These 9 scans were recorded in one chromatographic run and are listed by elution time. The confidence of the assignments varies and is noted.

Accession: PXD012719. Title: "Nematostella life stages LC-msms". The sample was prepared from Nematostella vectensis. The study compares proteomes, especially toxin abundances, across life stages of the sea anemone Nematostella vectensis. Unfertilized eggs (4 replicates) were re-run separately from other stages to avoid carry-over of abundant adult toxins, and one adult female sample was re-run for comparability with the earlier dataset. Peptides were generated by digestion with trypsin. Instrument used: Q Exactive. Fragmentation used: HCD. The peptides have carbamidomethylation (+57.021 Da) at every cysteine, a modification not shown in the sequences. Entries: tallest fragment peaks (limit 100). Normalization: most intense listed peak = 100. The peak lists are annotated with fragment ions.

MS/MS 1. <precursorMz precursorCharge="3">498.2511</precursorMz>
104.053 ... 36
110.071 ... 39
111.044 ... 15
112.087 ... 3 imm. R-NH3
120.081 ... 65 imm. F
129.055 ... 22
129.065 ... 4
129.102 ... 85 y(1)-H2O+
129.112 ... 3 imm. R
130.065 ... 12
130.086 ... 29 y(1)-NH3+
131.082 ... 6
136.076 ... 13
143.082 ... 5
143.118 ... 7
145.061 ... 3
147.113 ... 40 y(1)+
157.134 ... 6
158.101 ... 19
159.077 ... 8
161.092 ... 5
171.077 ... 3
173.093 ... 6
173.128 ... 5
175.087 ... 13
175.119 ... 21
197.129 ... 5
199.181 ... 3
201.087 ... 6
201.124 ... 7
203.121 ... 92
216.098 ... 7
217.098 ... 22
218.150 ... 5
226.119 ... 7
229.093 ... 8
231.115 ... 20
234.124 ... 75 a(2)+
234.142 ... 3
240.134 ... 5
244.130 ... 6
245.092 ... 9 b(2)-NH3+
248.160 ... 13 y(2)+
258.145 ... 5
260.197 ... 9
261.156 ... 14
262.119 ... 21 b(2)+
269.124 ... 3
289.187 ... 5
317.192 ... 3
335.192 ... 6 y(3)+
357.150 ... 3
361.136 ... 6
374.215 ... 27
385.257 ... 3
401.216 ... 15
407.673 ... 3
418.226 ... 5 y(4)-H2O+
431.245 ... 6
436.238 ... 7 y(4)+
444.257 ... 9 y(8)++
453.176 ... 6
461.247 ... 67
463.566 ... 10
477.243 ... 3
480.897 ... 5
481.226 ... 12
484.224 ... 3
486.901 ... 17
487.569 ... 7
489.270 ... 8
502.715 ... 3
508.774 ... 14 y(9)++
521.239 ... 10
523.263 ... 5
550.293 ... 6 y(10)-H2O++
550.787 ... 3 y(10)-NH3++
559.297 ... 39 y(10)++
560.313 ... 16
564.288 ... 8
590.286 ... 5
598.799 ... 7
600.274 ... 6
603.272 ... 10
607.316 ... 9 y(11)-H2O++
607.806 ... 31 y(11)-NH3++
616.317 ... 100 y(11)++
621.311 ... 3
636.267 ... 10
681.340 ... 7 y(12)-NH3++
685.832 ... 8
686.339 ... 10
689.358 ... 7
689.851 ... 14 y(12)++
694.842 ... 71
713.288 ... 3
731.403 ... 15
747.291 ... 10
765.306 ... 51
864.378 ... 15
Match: NFNTERPPTTSTK
Assignment confidence: secure
Modifications: none
Precursor mass error: -0.2 ppm
Bonds covered: 9 of 12
Peptide ends: one end was not made by the enzyme
Order not shown by the fragments: R6-T9

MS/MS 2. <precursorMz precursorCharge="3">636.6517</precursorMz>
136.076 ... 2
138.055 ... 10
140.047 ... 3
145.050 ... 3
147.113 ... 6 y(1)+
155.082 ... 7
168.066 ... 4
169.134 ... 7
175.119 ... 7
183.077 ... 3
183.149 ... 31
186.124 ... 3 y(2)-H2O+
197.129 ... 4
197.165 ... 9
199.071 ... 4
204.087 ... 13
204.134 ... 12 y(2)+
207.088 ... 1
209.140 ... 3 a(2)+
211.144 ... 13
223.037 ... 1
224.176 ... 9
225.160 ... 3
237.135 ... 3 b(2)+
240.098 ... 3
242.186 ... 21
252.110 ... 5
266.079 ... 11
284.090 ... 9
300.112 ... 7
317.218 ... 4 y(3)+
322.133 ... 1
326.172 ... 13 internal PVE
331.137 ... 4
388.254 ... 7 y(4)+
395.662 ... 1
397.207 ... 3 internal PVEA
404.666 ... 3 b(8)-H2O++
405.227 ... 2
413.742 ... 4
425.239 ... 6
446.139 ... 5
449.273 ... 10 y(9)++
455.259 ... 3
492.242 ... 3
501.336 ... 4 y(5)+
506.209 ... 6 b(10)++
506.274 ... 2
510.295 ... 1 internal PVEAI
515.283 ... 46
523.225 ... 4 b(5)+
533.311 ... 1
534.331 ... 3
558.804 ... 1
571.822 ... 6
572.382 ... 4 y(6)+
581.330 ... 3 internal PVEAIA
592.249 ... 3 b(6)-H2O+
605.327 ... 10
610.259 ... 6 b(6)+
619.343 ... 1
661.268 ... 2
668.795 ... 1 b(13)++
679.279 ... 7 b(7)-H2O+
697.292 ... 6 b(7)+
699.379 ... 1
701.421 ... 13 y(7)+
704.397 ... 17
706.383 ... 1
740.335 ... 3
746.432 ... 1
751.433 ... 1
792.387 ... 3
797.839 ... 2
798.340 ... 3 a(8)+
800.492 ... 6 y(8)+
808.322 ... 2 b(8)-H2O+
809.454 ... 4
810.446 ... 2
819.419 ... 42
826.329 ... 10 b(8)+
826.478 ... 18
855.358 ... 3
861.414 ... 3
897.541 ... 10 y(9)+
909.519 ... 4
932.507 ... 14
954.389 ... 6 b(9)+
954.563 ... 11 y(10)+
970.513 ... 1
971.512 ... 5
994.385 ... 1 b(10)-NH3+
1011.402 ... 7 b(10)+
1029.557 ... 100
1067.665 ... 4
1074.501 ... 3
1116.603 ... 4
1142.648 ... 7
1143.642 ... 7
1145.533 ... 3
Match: HVN(+0.98)GNSSEQGPVEAIAIGK
Assignment confidence: favoured
Other possibilities: HVNGN(+0.98)SSEQGPVEAIAIGK (outside chance)
Positional isomers that this scan does not fully resolve.

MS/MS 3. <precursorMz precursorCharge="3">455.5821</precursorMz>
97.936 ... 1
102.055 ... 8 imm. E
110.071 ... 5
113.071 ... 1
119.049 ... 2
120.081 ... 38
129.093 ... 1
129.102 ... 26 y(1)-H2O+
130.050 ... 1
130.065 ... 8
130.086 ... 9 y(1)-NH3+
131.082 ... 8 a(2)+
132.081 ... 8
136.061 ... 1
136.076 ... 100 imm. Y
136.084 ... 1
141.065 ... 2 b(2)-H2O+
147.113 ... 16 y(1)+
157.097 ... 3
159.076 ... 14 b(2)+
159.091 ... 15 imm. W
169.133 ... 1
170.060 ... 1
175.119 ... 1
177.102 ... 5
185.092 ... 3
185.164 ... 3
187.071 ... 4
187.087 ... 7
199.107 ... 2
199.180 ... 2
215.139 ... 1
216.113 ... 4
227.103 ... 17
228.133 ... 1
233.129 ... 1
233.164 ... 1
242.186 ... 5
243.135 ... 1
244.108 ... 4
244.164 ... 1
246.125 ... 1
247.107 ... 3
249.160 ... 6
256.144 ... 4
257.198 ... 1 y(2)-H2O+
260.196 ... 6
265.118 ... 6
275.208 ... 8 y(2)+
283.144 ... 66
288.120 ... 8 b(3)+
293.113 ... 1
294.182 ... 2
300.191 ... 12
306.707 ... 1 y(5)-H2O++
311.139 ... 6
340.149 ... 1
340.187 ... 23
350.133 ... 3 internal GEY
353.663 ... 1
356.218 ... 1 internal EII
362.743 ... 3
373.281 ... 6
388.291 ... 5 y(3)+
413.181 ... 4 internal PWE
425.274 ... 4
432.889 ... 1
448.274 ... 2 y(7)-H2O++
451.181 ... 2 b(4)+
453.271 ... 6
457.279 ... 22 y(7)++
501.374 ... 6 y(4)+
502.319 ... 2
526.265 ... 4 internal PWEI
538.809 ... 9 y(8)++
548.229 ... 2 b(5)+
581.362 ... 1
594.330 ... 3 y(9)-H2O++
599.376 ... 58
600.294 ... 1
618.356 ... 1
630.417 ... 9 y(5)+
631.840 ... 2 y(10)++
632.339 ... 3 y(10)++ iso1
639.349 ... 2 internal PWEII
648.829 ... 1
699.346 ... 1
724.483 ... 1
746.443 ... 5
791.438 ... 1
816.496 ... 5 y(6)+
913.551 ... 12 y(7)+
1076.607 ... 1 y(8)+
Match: TGEYPWEIIKK with an M+1 precursor
Assignment confidence: secure
Modifications: none
Bonds covered: 10 of 10
Order not shown by the fragments: none

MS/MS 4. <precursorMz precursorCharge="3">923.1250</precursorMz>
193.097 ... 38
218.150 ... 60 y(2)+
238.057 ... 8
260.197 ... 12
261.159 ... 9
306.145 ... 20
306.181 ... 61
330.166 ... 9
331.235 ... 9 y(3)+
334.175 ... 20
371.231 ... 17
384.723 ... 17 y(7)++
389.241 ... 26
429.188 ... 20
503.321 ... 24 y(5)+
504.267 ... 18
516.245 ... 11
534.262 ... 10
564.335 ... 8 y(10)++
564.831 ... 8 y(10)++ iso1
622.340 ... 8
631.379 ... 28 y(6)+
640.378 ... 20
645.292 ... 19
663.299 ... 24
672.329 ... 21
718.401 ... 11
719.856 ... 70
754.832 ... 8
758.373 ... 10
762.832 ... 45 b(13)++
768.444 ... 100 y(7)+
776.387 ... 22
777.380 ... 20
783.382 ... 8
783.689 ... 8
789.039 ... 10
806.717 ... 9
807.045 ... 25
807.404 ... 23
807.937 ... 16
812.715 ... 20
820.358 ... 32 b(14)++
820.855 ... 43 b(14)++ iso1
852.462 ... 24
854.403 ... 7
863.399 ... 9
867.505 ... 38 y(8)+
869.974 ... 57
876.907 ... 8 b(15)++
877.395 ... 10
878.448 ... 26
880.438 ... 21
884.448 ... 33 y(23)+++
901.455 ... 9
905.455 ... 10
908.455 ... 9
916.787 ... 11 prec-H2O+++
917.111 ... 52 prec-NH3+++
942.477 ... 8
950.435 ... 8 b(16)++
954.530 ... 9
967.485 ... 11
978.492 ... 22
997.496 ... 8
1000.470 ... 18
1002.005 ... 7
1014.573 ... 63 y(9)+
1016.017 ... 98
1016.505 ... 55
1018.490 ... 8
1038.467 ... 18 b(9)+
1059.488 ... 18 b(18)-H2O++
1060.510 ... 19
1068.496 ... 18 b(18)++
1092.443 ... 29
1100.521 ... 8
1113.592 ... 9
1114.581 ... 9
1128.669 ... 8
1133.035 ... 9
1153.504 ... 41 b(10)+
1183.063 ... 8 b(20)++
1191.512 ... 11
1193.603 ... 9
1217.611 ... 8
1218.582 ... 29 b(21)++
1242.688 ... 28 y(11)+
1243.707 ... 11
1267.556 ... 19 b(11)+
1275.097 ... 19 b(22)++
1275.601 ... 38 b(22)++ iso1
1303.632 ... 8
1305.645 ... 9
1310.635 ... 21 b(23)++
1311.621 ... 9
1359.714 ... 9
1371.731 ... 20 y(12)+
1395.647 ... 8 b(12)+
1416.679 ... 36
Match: N(+0.98)GYGFINRDDNKEDIFVHQTAIAK with an M+1 precursor
Assignment confidence: uncertain
Other possibilities: NGYGFIN(+0.98)RDDNKEDIFVHQTAIAK with an M+1 precursor (outside chance)

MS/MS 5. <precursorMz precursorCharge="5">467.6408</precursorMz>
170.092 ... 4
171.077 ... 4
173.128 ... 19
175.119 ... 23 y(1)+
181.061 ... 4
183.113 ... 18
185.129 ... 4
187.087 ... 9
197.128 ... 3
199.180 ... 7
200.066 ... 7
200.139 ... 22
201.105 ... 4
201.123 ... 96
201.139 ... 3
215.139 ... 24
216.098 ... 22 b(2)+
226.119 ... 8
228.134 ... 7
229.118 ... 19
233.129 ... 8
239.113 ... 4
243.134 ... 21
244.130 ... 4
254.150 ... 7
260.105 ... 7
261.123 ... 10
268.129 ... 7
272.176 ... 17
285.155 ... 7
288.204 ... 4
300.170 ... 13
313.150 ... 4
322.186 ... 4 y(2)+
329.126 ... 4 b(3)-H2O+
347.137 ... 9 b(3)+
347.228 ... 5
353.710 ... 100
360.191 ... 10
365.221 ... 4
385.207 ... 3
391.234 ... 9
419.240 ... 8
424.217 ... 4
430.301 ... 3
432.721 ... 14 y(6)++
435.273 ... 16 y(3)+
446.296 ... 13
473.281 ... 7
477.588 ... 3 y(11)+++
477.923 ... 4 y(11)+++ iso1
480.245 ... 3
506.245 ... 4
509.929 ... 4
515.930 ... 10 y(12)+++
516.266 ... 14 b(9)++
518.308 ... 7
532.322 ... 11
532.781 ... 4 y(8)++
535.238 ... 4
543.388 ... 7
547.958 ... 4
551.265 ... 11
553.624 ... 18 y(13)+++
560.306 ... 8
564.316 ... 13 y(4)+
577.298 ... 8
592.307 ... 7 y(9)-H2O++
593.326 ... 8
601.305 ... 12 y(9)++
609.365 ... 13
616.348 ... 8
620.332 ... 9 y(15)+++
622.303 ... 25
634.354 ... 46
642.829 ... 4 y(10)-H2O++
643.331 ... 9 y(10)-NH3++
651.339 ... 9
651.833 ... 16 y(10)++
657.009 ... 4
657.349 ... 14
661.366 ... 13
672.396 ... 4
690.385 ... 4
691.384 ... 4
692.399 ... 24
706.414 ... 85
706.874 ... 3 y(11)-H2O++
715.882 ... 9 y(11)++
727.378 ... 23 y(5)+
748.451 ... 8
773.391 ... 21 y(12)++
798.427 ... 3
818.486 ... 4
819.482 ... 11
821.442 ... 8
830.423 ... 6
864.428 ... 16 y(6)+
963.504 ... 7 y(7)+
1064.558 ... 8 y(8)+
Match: TNMQSLIDKTHTVHYELFR with an M+1 precursor
Assignment confidence: secure
Modifications: none
Bonds covered: 16 of 18
Order not shown by the fragments: T1-N2, S5-L6

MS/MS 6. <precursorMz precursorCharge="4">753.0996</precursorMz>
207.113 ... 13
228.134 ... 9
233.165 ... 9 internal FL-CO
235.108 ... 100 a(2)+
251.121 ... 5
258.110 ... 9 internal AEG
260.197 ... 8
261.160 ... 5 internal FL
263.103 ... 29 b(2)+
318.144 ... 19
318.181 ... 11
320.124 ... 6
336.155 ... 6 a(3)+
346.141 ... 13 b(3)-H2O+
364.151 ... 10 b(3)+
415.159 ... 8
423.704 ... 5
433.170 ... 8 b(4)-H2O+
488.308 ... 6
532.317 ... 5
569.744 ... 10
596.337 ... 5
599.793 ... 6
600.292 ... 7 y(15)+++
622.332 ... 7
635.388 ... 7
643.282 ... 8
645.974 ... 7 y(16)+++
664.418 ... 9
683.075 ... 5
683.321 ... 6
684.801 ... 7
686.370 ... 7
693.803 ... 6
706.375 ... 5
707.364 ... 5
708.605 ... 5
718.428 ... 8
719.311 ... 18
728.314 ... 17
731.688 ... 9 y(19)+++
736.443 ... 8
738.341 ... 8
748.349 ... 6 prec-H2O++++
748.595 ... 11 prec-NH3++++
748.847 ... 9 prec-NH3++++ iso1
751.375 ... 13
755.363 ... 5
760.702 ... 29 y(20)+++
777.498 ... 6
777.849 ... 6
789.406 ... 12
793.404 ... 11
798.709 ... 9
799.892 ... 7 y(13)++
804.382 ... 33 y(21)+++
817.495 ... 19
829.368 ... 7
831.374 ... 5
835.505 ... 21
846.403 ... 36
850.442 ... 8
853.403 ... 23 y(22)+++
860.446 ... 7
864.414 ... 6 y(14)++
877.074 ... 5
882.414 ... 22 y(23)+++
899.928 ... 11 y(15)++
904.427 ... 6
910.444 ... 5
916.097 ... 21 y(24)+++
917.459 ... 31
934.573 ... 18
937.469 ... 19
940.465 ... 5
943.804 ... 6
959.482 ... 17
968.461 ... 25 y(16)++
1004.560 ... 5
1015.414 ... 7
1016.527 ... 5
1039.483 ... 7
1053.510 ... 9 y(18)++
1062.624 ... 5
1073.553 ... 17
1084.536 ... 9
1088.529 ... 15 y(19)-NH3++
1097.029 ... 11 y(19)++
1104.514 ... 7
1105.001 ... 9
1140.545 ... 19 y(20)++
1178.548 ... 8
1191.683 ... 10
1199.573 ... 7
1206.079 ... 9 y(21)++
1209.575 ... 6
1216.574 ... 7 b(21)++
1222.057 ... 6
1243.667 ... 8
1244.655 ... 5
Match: DFTSFMSSGIHAEGEKYQFLREEDGK with an M+1 precursor
Assignment confidence: probable
Modifications: none
Bonds covered: 12 of 25
Order not shown by the fragments: D1-F2, G9-I10, G14-R21, E22-K26

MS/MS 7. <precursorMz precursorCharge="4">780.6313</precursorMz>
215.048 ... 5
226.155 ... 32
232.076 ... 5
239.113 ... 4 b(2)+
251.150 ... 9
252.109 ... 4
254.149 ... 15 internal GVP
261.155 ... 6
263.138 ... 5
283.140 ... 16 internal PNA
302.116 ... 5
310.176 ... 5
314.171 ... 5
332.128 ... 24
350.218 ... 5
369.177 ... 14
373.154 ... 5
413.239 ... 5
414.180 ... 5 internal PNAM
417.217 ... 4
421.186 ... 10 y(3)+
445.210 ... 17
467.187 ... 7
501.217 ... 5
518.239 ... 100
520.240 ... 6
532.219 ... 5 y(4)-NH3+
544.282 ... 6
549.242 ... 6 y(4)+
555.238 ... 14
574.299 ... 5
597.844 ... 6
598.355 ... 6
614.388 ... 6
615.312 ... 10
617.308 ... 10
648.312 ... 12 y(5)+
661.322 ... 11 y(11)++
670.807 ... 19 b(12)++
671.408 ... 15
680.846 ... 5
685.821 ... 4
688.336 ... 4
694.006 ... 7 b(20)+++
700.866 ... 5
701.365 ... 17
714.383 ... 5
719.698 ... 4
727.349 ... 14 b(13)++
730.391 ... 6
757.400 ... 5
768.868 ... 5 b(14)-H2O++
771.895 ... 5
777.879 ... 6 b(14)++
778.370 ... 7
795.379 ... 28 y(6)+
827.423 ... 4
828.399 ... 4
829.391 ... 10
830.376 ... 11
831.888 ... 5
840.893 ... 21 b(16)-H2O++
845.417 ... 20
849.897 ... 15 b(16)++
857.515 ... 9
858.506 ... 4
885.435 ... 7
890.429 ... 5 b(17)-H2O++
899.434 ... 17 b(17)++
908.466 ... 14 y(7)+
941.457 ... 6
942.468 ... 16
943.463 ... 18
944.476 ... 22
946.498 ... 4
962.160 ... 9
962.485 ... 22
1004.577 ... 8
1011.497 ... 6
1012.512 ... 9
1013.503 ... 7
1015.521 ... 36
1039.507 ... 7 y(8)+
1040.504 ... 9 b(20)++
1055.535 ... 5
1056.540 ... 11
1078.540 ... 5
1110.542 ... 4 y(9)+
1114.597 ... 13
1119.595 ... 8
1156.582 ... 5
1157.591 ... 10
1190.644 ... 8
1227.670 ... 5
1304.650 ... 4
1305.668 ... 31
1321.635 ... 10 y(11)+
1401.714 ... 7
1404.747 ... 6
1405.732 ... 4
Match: HTISDRDGESIELTSGVPNAMIFVQNCK with an M+1 precursor
Assignment confidence: probable
Modifications: only the fixed ones
Bonds covered: 13 of 27
Order not shown by the fragments: H1-T2, I3-E12, S15-G16, P18-N19, N26-K28

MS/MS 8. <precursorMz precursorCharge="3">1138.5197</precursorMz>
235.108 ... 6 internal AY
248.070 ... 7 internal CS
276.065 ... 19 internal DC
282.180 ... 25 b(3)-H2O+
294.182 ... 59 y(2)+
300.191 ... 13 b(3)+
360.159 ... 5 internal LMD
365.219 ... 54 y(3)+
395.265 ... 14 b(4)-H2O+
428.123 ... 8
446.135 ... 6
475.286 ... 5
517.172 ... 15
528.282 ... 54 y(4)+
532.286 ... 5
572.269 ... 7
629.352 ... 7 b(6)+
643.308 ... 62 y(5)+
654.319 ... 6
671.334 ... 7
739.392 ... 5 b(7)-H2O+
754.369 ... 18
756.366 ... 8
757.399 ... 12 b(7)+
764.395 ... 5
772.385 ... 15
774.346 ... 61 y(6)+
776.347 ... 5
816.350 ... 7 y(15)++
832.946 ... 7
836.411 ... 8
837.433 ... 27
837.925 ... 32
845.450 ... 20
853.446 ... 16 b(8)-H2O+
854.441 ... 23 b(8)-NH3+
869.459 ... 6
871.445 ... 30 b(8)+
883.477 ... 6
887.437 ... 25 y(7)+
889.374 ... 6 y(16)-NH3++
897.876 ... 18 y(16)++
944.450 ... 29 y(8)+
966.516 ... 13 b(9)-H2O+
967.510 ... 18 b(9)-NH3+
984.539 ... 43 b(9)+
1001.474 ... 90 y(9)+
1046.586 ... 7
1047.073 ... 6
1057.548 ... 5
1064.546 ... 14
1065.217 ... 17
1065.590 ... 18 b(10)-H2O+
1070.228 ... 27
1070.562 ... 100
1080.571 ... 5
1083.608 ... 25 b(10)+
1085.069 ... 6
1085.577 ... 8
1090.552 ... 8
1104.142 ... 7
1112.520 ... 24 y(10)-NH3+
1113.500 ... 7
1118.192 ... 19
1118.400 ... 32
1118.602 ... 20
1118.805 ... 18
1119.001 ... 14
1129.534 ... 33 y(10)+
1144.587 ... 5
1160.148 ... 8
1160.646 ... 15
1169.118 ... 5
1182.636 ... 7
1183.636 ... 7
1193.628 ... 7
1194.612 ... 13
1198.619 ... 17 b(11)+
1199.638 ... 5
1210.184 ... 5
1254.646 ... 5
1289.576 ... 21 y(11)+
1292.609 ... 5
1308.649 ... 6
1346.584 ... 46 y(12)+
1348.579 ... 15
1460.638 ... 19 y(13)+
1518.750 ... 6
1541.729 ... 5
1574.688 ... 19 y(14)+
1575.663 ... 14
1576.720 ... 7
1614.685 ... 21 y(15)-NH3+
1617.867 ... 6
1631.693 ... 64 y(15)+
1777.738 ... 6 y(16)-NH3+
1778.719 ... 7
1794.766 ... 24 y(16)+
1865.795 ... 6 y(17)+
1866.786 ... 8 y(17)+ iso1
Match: LVSLSEQNLVDCSTAYGNNGCQGGLMDYAFK with an M+2 precursor
Assignment confidence: secure
Modifications: only the fixed ones
Bonds covered: 23 of 30
Order not shown by the fragments: L1-S3, L4-E6, C12-T14, F30-K31

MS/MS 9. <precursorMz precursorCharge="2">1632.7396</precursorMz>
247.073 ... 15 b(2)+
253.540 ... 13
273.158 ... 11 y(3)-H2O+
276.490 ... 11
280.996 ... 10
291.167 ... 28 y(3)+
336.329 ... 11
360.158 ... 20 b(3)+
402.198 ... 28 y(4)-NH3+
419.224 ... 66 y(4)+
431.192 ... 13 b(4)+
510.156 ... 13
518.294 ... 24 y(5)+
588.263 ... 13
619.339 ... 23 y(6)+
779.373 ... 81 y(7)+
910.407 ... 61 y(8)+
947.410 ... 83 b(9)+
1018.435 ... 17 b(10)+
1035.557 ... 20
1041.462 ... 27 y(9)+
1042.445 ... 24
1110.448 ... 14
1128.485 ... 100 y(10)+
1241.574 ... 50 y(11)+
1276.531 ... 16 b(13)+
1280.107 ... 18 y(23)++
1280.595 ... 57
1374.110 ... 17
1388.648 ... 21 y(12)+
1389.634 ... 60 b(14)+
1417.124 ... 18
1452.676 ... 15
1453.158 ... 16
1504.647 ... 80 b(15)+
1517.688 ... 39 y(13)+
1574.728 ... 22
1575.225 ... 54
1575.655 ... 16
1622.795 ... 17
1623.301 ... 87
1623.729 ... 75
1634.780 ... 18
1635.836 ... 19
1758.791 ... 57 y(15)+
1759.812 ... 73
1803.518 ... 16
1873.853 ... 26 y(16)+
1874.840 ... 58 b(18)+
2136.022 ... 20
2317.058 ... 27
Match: DMIASADKDASGNIDLQEFLSMMCTVQSGK with an M+2 precursor
Assignment confidence: probable
Other possibilities: DMIASADKDASGNIDLQ(+0.98)EFLSMMCTVQSGK with an M+1 precursor (outside chance)
The 1 Da shift has two readings: isotope or deamidation.
Modifications: only the fixed ones
Bonds covered: 20 of 29
Order not shown by the fragments: D1-M2, S5-D7, K8-D9, S11-N13, L16-Q17, S28-K30